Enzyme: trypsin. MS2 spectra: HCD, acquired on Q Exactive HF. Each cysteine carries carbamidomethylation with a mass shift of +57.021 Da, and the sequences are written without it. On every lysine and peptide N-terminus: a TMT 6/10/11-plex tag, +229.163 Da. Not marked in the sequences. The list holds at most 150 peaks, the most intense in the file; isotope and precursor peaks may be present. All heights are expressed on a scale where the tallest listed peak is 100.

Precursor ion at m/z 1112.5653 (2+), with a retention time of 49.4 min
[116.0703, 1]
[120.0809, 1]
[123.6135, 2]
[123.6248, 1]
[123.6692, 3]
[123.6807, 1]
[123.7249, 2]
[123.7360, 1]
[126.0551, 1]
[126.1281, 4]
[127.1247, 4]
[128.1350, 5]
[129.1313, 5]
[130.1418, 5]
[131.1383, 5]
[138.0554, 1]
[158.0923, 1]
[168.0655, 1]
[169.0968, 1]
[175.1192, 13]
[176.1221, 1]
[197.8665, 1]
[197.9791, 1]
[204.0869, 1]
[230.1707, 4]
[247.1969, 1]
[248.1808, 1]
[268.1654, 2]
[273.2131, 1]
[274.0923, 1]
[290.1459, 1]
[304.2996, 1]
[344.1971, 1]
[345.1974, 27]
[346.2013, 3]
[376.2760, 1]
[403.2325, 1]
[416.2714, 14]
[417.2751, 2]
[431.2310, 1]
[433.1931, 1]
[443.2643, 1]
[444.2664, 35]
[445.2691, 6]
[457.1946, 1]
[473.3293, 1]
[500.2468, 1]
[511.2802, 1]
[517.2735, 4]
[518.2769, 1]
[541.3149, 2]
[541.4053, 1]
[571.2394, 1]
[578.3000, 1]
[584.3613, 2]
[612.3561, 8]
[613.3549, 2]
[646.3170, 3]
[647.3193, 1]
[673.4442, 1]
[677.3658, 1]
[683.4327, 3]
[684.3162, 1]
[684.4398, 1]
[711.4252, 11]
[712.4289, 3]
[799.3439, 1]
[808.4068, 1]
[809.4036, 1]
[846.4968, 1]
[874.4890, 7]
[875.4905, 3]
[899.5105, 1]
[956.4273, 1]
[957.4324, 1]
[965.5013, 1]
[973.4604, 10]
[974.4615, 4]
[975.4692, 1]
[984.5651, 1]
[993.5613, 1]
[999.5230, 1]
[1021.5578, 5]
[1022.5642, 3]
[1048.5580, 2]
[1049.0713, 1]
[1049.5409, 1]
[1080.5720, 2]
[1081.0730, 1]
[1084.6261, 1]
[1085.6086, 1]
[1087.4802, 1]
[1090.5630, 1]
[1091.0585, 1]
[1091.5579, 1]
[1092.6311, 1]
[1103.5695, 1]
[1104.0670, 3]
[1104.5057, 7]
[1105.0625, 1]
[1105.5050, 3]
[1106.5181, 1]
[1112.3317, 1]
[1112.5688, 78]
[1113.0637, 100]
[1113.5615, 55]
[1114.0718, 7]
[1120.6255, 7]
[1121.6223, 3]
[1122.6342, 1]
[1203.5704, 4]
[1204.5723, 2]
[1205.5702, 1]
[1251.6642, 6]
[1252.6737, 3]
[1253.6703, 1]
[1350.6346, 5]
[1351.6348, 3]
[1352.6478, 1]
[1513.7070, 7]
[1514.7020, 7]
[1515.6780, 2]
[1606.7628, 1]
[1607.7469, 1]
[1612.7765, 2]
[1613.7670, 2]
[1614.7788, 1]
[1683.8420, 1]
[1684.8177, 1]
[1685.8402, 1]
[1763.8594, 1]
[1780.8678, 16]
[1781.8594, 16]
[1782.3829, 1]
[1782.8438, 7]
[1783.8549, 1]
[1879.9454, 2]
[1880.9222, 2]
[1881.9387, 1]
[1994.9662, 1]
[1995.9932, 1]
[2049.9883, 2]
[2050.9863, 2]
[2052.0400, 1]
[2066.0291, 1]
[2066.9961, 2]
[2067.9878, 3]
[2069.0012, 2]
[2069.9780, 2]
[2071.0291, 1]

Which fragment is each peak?
175.1192 is y1, 290.1459 is y2, 403.2325 is y3, 517.2735 is y4, 646.3170 is y5, 973.4604 is y8, 1104.5057 is y9, 1203.5704 is y10, 1350.6346 is y11, 1513.7070 is y12, 1612.7765 is y13, 1780.8678 is y15, 1879.9454 is y16, 345.1974 is b1, 444.2664 is b2, 541.3149 is b3, 612.3561 is b4, 711.4252 is b5, 874.4890 is b6, 1021.5578 is b7, 1120.6255 is b8, 1251.6642 is b9, 158.0923 is y1-NH3, 500.2468 is y4-NH3, 956.4273 is y8-NH3, 1087.4802 is y9-NH3, 416.2714 is a2, 584.3613 is a4, 683.4327 is a5, 846.4968 is a6, 993.5613 is a7, 1092.6311 is a8, 1112.5688 is parent^2+, 169.0968 is internal-PA, 268.1654 is internal-VPA, 431.2310 is internal-PAVY, 457.1946 is internal-PTEE, 571.2394 is internal-PTEEN, 578.3000 is internal-PAVYF, 677.3658 is internal-PAVYFV, 684.3162 is internal-PTEENI, 120.0809 is F immonium, 230.1707 is tag ion, 126.1281 is reporter ion, 127.1247 is reporter ion, 128.1350 is reporter ion, 129.1313 is reporter ion, 130.1418 is reporter ion, 131.1383 is reporter ion, 176.1221 is y1 13C, 346.2013 is b1 13C, 417.2751 is a2 13C, 445.2691 is b2 13C, 518.2769 is y4 13C, 613.3549 is b4 13C, 647.3193 is y5 13C, 684.4398 is a5 13C, 712.4289 is b5 13C, 875.4905 is b6 13C, 957.4324 is y8-NH3 13C, 974.4615 is y8 13C, 975.4692 is y8 13C2, 1022.5642 is b7 13C, 1105.5050 is y9 13C, 1106.5181 is y9 13C2, 1113.0637 is parent^2+ 13C, 1113.5615 is parent^2+ 13C2, 1114.0718 is parent^2+ 13C3, 1121.6223 is b8 13C, 1122.6342 is b8 13C2, 1204.5723 is y10 13C, 1205.5702 is y10 13C2, 1252.6737 is b9 13C, 1253.6703 is b9 13C2, 1351.6348 is y11 13C, 1352.6478 is y11 13C2, 1514.7020 is y12 13C, 1613.7670 is y13 13C, 1614.7788 is y13 13C2, 1781.8594 is y15 13C

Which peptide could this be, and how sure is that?
DVPAVYFVMPTEENIDR
Posterior probability: 99%